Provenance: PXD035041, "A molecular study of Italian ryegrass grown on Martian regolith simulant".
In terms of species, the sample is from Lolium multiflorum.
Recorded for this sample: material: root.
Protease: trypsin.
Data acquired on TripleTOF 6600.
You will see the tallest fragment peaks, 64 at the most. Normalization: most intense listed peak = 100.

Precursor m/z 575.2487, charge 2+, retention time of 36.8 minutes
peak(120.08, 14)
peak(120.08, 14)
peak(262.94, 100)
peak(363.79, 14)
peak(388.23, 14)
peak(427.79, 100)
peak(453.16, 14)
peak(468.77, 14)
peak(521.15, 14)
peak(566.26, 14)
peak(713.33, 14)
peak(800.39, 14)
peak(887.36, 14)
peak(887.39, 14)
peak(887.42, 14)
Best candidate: FDSSFIDM[+31.9898]R, probability 70%
Neutral mass: 1148.483 Da
What each peak is: 566.26 = y4, 713.33 = y5, 887.39 = y7